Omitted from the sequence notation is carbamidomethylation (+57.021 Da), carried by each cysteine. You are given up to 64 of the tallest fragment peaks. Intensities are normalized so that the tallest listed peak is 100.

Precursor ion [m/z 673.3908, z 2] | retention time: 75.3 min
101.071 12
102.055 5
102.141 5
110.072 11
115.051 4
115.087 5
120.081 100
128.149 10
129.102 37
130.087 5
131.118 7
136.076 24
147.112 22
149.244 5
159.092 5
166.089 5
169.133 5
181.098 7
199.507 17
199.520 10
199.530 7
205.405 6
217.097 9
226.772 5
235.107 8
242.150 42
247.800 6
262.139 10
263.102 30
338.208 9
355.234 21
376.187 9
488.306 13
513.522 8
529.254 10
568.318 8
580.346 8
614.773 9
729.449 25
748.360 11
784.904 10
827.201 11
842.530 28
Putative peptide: FDIQLIQLLDK, high, 99%
Modified residues: none | Chemical formula: C63H104N14O18 | Theoretical neutral mass: 1344.7653 Da | Precursor mass error: +1.3 ppm | Share of listed intensity explained: 60% | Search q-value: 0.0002 | Organism: Schistosoma mansoni | Precursor neutral mass: 1344.767 Da
Peaks accounted for:
101.071 12 immonium Q
102.055 5 unknown
102.141 5 unknown
110.072 11 unknown
115.051 4 unknown
115.087 5 unknown
120.081 100 immonium F
128.149 10 unknown
129.102 37 y1-18
130.087 5 y1-17
131.118 7 unknown
136.076 24 unknown
147.112 22 y1
149.244 5 unknown
159.092 5 unknown
166.089 5 unknown
169.133 5 unknown
181.098 7 unknown
199.507 17 unknown
199.520 10 unknown
199.530 7 unknown
205.405 6 unknown
217.097 9 unknown
226.772 5 unknown
235.107 8 a2
242.150 42 int IQ
247.800 6 unknown
262.139 10 y2
263.102 30 b2
338.208 9 unknown
355.234 21 int IQL
376.187 9 b3
488.306 13 y4
513.522 8 unknown
529.254 10 unknown
568.318 8 unknown
580.346 8 unknown
614.773 9 unknown
729.449 25 y6
748.360 11 unknown
784.904 10 unknown
827.201 11 unknown
842.530 28 y7

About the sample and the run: The sample derives from Schistosoma mansoni. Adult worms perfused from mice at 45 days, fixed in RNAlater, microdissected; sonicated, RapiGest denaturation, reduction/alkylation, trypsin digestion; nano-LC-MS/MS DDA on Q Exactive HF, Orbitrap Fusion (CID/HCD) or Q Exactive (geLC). Experimental condition: material: esophageal fragment; time: adult, 45 days after mouse infection. Digest: trypsin.